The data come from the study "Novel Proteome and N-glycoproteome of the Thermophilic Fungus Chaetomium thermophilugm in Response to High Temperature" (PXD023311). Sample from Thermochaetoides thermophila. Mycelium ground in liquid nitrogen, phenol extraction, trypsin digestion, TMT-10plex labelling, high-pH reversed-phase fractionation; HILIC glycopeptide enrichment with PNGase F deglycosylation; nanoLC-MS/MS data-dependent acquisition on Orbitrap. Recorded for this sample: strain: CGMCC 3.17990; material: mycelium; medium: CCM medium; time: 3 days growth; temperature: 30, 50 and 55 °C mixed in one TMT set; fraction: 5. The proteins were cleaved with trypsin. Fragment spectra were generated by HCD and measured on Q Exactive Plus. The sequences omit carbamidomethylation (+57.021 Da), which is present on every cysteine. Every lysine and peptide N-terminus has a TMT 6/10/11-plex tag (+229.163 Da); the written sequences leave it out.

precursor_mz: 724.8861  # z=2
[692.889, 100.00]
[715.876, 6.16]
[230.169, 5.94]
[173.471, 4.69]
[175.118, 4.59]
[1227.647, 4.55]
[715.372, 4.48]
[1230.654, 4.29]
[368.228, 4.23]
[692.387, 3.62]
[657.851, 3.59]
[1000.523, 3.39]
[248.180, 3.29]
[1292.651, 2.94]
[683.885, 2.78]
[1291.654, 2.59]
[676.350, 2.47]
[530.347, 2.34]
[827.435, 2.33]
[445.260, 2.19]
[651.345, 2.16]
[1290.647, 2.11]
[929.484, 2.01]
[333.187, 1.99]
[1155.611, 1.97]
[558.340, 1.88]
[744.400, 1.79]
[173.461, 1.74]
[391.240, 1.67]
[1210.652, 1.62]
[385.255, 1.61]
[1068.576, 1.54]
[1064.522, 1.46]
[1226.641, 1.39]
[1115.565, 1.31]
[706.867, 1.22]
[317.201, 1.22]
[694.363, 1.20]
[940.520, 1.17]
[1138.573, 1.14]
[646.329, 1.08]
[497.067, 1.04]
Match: SGALM[Oxidation]GGSSAPLR
Chance of being right: 90%
Not ruled out: none close
Modified residues: oxidation on M5
Formula: C57[13C]4H106N17[15N]O20S
Precursor mass error: -5.5 ppm
Share of listed intensity explained: 68%
Bond coverage: 6 of 12
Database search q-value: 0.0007
Explained peaks: prec-CH4SO 2+ = 692.889, intact tag = 230.169, y(1) = 175.118, y(3)-NH3 = 368.228, b(10)-CH4SO = 1000.523, a(4) = 530.347, y(9)-CH4SO = 827.435, b(3) = 445.260, b(9)-CH4SO = 929.484, b(4) = 558.340, y(8) = 744.400, b(12)-CH4SO = 1210.652, y(3) = 385.255, y(12)-CH4SO = 1068.576, b(10) = 1064.522, b(1) = 317.201, y(10)-CH4SO = 940.520